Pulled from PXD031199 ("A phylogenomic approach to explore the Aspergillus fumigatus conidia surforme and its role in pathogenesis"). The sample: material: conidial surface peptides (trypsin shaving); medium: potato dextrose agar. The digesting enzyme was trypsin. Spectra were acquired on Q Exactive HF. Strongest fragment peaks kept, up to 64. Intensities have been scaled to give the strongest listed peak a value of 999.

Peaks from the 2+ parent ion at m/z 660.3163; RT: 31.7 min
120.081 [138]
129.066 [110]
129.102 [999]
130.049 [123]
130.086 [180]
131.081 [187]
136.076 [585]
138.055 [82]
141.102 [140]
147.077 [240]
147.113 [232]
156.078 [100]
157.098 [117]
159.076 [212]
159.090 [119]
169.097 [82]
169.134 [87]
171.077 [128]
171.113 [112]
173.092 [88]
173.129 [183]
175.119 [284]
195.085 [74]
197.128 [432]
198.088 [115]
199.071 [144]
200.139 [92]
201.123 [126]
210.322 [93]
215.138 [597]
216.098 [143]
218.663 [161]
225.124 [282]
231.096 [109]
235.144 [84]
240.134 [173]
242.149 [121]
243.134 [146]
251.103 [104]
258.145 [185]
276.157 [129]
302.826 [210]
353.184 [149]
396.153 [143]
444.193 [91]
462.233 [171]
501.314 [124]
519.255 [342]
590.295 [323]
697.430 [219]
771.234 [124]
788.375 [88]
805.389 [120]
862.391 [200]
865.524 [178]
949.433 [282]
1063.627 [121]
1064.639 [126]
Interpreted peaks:
- y1-H2O, 129.102
- y1-NH3, 130.086
- y1, 147.113
- immonium W, 159.090
- a2, 215.138
- b2-H2O, 225.124
- b2, 243.134
- y2-H2O, 258.145
- y2, 276.157
- b3-H2O, 353.184
- y3, 462.233
- y4, 519.255
- y5, 590.295
- y7, 805.389
- y8, 862.391
- y9, 949.433
Ranking:
1. ELQSGSQAGWEK (high, 99%)
Modified residues: none; Monoisotopic mass: 1318.6153 Da; Precursor error: +2.0 ppm; Intensity explained: 41%; Precursor neutral mass: 1318.618 Da; Cleavage: one end was not made by the enzyme